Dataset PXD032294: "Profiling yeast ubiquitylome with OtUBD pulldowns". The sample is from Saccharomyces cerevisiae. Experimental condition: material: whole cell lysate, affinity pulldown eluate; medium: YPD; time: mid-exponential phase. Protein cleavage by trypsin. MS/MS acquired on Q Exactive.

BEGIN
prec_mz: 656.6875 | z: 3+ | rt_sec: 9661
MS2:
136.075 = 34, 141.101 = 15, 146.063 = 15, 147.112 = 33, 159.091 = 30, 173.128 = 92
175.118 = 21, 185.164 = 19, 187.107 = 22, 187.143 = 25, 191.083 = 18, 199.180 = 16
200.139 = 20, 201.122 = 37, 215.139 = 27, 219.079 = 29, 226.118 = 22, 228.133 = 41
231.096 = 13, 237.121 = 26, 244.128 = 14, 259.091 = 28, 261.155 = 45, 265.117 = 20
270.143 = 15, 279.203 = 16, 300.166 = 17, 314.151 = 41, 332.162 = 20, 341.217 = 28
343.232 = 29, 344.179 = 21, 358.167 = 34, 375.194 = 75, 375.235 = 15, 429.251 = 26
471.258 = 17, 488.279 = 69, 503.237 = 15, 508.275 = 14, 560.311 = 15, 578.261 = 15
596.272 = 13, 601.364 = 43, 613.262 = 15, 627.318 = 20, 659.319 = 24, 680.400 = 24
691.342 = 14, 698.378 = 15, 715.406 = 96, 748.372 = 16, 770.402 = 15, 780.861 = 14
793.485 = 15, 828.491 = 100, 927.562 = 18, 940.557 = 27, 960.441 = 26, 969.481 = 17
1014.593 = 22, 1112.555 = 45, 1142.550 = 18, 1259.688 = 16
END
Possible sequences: {"MSLYTLGSTSVLNLLNNK": "99%"}
Chemical formula: C86H146N22O28S; Monoisotopic mass: 1967.0398 Da; Bond coverage: 13 of 17; Source protein: Chitin synthase 3 complex protein CSI2 (CSI2, Q08054)
Fragment annotation: 136.075 -> Y immonium | 147.112 -> y1 | 173.128 -> internal SL-CO | 187.107 -> internal SV | 187.143 -> internal TL-CO | 191.083 -> a2 | 200.139 -> internal LN-CO | 201.122 -> internal SL | 215.139 -> internal TL | 219.079 -> b2 | 228.133 -> internal LN | 237.121 -> internal YT-CO | 244.128 -> y2-NH3 | 261.155 -> y2 | 265.117 -> internal YT | 314.151 -> b3-H2O | 332.162 -> b3 | 341.217 -> internal LNL | 358.167 -> y3-NH3 | 375.194 -> y3 | 471.258 -> y4-NH3 | 488.279 -> y4 | 578.261 -> b5-H2O | 596.272 -> b5 | 601.364 -> y5 | 691.342 -> b6-H2O | 698.378 -> y6-NH3 | 715.406 -> y6 | 748.372 -> b7-H2O | 828.491 -> y7 | 927.562 -> y8 | 1014.593 -> y9 | 1259.688 -> y12